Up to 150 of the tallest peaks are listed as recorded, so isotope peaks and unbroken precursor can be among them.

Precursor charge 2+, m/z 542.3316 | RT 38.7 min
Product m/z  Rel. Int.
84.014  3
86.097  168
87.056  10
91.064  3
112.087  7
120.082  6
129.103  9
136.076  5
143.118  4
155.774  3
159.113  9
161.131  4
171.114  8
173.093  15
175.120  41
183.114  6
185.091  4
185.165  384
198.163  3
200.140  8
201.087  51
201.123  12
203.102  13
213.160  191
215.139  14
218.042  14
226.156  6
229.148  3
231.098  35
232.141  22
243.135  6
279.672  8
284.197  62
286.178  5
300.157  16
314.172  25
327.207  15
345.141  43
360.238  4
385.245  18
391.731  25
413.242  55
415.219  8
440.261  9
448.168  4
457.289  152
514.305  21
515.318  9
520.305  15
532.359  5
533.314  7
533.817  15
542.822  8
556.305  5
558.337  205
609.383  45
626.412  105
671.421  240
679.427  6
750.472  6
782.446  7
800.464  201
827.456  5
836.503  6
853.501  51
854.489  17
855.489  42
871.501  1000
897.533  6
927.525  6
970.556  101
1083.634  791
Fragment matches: 86.097 = L/I immonium; 112.087 = R-NH3 immonium; 143.118 = int VA-CO; 171.114 = int VA; 173.093 = int AE-CO; 175.120 = y1; 185.165 = a2; 201.087 = int AE; 213.160 = b2; 215.139 = int IT; 226.156 = int PK; 232.141 = y2; 243.135 = int EI; 279.672 = y5(2+); 284.197 = b3; 300.157 = int VAE; 314.172 = int AEI; 327.207 = y6-H2O(2+); 360.238 = y3; 385.245 = a4; 391.731 = y7-H2O(2+); 413.242 = b4; 415.219 = int AEIT; 440.261 = y4-NH3; 457.289 = y4; 533.817 = p-NH3(2+); 558.337 = y5; 671.421 = y6; 782.446 = y7-H2O; 800.464 = y7; 871.501 = y8
Ranking:
  LVAEITPKGR (0.99)
Modified residues: none
Calculated monoisotopic mass: 1082.6448 Da
Precursor error: +3.6 ppm
From protein: Transcription and mRNA export factor ENY2 (ENY2, Q9NPA8)
Measured neutral mass: 1082.649 Da

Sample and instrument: Source species: Homo sapiens. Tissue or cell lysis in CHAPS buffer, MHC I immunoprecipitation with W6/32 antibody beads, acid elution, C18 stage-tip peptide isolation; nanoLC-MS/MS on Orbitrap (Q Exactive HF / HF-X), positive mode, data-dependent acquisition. Experimental condition: extract: MHC class I immunoprecipitated peptides. Data were acquired on peptides that had not been treated with a protease.